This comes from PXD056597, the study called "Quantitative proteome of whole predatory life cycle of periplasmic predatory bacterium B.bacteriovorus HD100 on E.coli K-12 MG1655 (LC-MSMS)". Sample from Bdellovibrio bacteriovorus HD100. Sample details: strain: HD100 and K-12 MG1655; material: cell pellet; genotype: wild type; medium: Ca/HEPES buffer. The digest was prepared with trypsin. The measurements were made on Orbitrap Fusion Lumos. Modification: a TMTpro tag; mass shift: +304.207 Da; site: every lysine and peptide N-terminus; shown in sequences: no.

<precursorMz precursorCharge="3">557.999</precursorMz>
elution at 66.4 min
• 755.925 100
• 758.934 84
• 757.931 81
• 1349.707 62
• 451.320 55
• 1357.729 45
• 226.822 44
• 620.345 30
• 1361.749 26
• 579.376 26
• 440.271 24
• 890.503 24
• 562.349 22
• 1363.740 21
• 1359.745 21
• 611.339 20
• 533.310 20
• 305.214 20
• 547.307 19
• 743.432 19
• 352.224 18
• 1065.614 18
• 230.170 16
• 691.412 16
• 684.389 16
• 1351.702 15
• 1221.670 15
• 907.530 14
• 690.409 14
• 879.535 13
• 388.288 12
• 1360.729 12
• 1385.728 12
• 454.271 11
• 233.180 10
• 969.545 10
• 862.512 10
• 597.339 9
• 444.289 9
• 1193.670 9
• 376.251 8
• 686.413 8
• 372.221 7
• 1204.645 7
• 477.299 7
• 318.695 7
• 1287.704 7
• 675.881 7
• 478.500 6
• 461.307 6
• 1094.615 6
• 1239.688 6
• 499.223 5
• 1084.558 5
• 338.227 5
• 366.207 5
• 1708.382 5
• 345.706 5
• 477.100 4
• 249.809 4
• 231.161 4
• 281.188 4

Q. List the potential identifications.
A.
1. RLEGFWQK, 0.98

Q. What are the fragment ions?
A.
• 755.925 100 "?"
• 758.934 84 "?"
• 757.931 81 "?"
• 1349.707 62 "?"
• 451.320 55 "y1"
• 1357.729 45 "?"
• 226.822 44 "?"
• 620.345 30 "?"
• 1361.749 26 "?"
• 579.376 26 "y2"
• 440.271 24 "?"
• 890.503 24 "b5-NH3"
• 562.349 22 "y2-NH3"
• 1363.740 21 "?"
• 1359.745 21 "?"
• 611.339 20 "b7²⁺"
• 533.310 20 "?"
• 305.214 20 "tag ion"
• 547.307 19 "b6²⁺"
• 743.432 19 "b4-NH3"
• 352.224 18 "b3²⁺"
• 1065.614 18 "?"
• 230.170 16 "?"
• 691.412 16 "?"
• 684.389 16 "?"
• 1351.702 15 "?"
• 1221.670 15 "b7"
• 907.530 14 "b5"
• 690.409 14 "?"
• 879.535 13 "a5"
• 388.288 12 "?"
• 1360.729 12 "?"
• 1385.728 12 "?"
• 454.271 11 "b5²⁺"
• 233.180 10 "?"
• 969.545 10 "y5"
• 862.512 10 "?"
• 597.339 9 "y7-H2O²⁺"
• 444.289 9 "?"
• 1193.670 9 "y7-H2O"
• 376.251 8 "?"
• 686.413 8 "b3-NH3"
• 372.221 7 "b4-NH3²⁺"
• 1204.645 7 "b7-NH3"
• 477.299 7 "?"
• 318.695 7 "?"
• 1287.704 7 "?"
• 675.881 7 "?"
• 478.500 6 "?"
• 461.307 6 "?"
• 1094.615 6 "?"
• 1239.688 6 "?"
• 499.223 5 "?"
• 1084.558 5 "?"
• 338.227 5 "?"
• 366.207 5 "?"
• 1708.382 5 "?"
• 345.706 5 "?"
• 477.100 4 "?"
• 249.809 4 "?"
• 231.161 4 "b1²⁺"
• 281.188 4 "?"